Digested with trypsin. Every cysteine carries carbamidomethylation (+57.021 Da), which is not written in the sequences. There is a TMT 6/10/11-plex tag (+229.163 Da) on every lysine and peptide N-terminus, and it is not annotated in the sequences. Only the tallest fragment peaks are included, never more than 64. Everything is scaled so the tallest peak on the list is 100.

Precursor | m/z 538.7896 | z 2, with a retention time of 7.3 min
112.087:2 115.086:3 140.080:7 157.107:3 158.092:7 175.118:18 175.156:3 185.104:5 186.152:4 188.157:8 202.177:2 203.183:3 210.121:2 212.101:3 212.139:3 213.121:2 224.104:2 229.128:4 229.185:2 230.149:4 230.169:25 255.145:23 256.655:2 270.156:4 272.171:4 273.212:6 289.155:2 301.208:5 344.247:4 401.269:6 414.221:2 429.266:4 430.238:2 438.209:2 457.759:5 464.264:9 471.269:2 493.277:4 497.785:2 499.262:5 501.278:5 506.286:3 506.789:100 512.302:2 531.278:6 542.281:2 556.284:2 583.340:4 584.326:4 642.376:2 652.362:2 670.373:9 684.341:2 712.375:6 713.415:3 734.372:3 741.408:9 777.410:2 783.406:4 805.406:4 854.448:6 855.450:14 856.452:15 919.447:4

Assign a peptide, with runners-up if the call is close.
AQM[Oxidation]ASAPR, firm

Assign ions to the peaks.
ion	m/z
immonium R-NH3	112.09
y1-H2O	157.11
y1-NH3	158.09
y1	175.12
tag ion	230.17
y2-NH3	255.15
y2	272.17
a1	273.21
b1	301.21
a2	401.27
b2	429.27
y4	430.24
y5	501.28
parent-CH4SO^2	506.79
b3-CH4SO	512.30
b4-CH4SO	583.34
b5-CH4SO	670.37
y7-CH4SO	712.38
b5	734.37
b6-CH4SO	741.41
a6	777.41
b6	805.41

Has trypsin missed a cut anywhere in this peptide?
The peptide contains none.

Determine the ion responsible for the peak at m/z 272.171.
The ion y2 accounts for m/z 272.171: the last 2 residues (PR), charge 1+.